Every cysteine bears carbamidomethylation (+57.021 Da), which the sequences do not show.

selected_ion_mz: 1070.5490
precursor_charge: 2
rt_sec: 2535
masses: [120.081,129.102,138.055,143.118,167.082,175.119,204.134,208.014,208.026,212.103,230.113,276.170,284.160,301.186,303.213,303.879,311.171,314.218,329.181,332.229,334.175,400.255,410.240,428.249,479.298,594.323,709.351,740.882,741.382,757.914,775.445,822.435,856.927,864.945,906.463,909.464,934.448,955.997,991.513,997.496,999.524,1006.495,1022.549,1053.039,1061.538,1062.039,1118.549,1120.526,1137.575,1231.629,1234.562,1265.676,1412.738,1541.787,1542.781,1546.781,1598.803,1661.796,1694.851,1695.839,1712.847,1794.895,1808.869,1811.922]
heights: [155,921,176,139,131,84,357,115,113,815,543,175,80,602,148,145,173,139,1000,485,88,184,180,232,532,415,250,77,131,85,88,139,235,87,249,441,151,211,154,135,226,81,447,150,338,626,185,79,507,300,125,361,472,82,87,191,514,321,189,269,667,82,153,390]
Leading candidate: GTAVVNGEFKDLSLDDFKGK (secure)
Formula: C95H150N24O32
Monoisotopic mass: 2139.0848 Da
Cleavages seen: 18 of 19
Neutral mass: 2139.083 Da
Annotated peaks: y2 204.134 | y3 332.229 | y4 479.298 | y5 594.323 | y6 709.351 | y7 822.435 | y8 909.464 | y9 1022.549 | y10 1137.575 | y11 1265.676 | y12 1412.738 | y13 1541.787 | y14 1598.803 | y15 1712.847 | y15^2+ 856.927 | y16 1811.922 | y16^2+ 906.463 | y17^2+ 955.997 | y18^2+ 991.513 | b3 230.113 | b4 329.181 | b5 428.249 | b11 1118.549 | b12 1231.629 | b15 1546.781 | b16 1661.796 | b17 1808.869 | b19^2+ 997.496 | y1-18 129.102 | y3-18 314.218 | y15-18 1694.851 | y16-17 1794.895 | b3-18 212.103 | b4-18 311.171 | b5-18 410.240 | a4 301.186 | a5 400.255 | precursor-18^2+ 1061.538 | precursor-17^2+ 1062.039 | internal-FK 276.170 | imm F 120.081 | y13 isotope 1542.781

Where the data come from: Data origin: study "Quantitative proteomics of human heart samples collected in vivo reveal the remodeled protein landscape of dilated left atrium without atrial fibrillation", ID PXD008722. Species of origin: Homo sapiens. Experimental condition: material: right atrium biopsy; clinical group: mitral valve regurgitation; fraction: 6. Proteolysis: trypsin. Tandem mass spectra were obtained on Q Exactive by means of HCD fragmentation.